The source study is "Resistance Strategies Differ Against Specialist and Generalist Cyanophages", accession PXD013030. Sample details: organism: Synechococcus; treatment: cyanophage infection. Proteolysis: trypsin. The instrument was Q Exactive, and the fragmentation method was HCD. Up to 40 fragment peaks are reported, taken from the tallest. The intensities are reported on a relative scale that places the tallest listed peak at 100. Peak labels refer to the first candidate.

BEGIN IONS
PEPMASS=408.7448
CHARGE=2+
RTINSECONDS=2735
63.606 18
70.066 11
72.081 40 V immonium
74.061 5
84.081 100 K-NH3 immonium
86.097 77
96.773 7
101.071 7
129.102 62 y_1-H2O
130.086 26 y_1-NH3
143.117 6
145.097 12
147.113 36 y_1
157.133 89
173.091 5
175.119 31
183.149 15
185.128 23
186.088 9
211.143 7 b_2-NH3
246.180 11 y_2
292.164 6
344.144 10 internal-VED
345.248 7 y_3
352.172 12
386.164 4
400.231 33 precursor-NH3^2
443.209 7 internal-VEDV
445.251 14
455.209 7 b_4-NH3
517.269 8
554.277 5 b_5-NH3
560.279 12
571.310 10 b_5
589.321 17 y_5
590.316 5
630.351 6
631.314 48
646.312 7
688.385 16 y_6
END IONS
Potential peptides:
#1 KVEDVVK (prob. 99%)
Monoisotopic mass: 815.4753 Da
Explained intensity: 47%
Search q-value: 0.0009
Order not shown by the fragments: E3-D4